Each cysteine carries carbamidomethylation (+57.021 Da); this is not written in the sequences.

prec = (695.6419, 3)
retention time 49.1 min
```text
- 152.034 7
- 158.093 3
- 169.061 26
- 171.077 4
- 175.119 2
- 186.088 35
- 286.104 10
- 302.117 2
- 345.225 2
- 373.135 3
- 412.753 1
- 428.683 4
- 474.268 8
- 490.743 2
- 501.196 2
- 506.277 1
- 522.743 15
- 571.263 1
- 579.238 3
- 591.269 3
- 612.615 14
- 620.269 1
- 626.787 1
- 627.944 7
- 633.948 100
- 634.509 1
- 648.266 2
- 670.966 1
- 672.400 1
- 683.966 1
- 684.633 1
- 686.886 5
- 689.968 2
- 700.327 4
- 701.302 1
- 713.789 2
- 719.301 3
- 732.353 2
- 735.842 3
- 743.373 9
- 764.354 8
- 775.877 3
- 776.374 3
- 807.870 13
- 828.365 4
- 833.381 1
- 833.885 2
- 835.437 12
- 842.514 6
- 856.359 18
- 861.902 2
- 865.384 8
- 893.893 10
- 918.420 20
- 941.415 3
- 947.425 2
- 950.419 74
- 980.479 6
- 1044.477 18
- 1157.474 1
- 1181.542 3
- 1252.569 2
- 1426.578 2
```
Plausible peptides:
* GQP[Oxidation]GDSGAFAHPGM[Oxidation]PGDEGLR (prob. 70%)
* GQP[Oxidation]GDSGAFAHP[Oxidation]GMPGDEGLR (prob. 10%)
* GQP[Oxidation]GDSGAFAHPGMP[Oxidation]GDEGLR (prob. 10%)
Measured neutral mass: 2083.904 Da
Ions assigned for the leading candidate: 158.093 (a2) | 169.061 (b2-NH3) | 171.077 (int(P[Oxidation]G)) | 175.119 (y1) | 186.088 (b2) | 286.104 (int(P[Oxidation]GD)) | 302.117 (int(PGM[Oxidation])) | 345.225 (y3) | 373.135 (int(P[Oxidation]GDS)) | 474.268 (y4) | 490.743 (y10-CH4SO 2+) | 501.196 (int(P[Oxidation]GDSGA)) | 522.743 (y10 2+) | 591.269 (y11 2+) | 626.787 (y12 2+) | 633.948 (y19 3+) | 689.968 (parent-NH3 3+) | 700.327 (y13 2+) | 732.353 (y15-CH4SO 2+) | 735.842 (y14 2+) | 743.373 (y7) | 764.354 (y15 2+) | 807.870 (y16 2+) | 833.381 (y17-CH4SO 2+) | 865.384 (y17 2+) | 893.893 (y18 2+) | 918.420 (y19-CH4SO 2+) | 941.415 (y19-H2O 2+) | 947.425 (y9) | 950.419 (y19 2+) | 980.479 (y10-CH4SO) | 1044.477 (y10) | 1181.542 (y11) | 1252.569 (y12)

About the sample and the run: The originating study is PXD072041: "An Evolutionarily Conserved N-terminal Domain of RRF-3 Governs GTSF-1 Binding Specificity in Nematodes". The study covers Caenorhabditis briggsae and Pristionchus pacificus. Sample conditions: material: whole animals (gravid adults); genotype: wild type; treatment: IgG control (rabbit IgG); time: adult; extract: immunoprecipitation. Proteins were subjected to digestion with trypsin. How were the spectra acquired? On Q Exactive Plus, using HCD.